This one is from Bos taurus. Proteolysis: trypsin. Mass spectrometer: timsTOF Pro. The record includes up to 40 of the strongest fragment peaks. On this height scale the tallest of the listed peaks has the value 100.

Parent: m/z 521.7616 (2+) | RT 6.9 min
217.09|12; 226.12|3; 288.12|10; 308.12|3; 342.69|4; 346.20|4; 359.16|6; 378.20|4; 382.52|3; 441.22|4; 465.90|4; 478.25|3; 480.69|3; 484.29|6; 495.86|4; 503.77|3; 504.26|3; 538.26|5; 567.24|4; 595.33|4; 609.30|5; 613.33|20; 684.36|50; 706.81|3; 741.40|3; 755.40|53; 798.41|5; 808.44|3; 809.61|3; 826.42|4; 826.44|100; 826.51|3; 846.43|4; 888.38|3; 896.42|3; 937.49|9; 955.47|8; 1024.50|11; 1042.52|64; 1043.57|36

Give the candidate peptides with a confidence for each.
SEAAAESHLK
Estimated confidence: 99%

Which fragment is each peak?
mz,ion
484.29,y4
613.33,y5
684.36,y6
342.69,y6++
755.40,y7
378.20,y7++
826.44,y8
955.47,y9
478.25,y9++
217.09,b2
288.12,b3
359.16,b4
896.42,b9
808.44,y8-H2O
937.49,y9-H2O
1042.52,precursor

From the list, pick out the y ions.
y4, y5, y6, y7, y8 and y9.